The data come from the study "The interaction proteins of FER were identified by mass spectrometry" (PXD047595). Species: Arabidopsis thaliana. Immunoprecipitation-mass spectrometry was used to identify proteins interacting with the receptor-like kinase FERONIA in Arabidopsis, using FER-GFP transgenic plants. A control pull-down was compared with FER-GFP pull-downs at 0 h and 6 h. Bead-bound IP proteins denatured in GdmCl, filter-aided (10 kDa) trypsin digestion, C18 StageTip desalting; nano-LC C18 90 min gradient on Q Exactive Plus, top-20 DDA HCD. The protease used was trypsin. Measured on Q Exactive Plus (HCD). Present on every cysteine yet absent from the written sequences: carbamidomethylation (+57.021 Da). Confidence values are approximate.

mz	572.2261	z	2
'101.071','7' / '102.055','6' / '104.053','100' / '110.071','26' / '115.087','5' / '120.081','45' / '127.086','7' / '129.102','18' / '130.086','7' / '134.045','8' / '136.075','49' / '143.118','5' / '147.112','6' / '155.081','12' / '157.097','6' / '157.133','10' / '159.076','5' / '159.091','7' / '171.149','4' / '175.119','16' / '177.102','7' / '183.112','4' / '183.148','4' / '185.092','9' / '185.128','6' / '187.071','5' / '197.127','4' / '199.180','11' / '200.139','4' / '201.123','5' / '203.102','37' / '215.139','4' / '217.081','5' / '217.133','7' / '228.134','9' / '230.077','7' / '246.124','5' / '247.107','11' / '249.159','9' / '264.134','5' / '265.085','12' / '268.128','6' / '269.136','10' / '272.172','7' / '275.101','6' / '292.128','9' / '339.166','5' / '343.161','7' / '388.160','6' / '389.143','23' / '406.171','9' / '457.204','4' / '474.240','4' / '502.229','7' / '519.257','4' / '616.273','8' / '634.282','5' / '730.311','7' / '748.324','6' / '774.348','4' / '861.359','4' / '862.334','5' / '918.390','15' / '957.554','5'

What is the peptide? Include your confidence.
1) QYNLDNMMD [near certain, 99%]

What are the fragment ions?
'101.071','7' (a_1) / '102.055','6' (n/a) / '104.053','100' (imm(M)) / '110.071','26' (n/a) / '115.087','5' (n/a) / '120.081','45' (n/a) / '127.086','7' (n/a) / '129.102','18' (n/a) / '130.086','7' (n/a) / '134.045','8' (y_1) / '136.075','49' (imm(Y)) / '143.118','5' (n/a) / '147.112','6' (n/a) / '155.081','12' (n/a) / '157.097','6' (n/a) / '157.133','10' (n/a) / '159.076','5' (n/a) / '159.091','7' (n/a) / '171.149','4' (n/a) / '175.119','16' (n/a) / '177.102','7' (n/a) / '183.112','4' (n/a) / '183.148','4' (n/a) / '185.092','9' (n/a) / '185.128','6' (n/a) / '187.071','5' (n/a) / '197.127','4' (n/a) / '199.180','11' (n/a) / '200.139','4' (int(NL-CO)) / '201.123','5' (n/a) / '203.102','37' (n/a) / '215.139','4' (n/a) / '217.081','5' (n/a) / '217.133','7' (n/a) / '228.134','9' (int(NL)) / '230.077','7' (int(DN)) / '246.124','5' (n/a) / '247.107','11' (n/a) / '249.159','9' (n/a) / '264.134','5' (a_2) / '265.085','12' (y_2) / '268.128','6' (n/a) / '269.136','10' (n/a) / '272.172','7' (n/a) / '275.101','6' (b_2-NH3) / '292.128','9' (b_2) / '339.166','5' (n/a) / '343.161','7' (int(NLD)) / '388.160','6' (b_3-H2O) / '389.143','23' (b_3-NH3) / '406.171','9' (b_3) / '457.204','4' (int(NLDN)) / '474.240','4' (n/a) / '502.229','7' (b_4-NH3) / '519.257','4' (b_4) / '616.273','8' (b_5-H2O) / '634.282','5' (b_5) / '730.311','7' (b_6-H2O) / '748.324','6' (b_6) / '774.348','4' (n/a) / '861.359','4' (b_7-H2O) / '862.334','5' (b_7-NH3) / '918.390','15' (n/a) / '957.554','5' (n/a)

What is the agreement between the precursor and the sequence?
The error is +0.4 ppm relative to the theoretical m/z of 572.2259.

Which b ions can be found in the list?
b2, b3, b4, b5 and b6.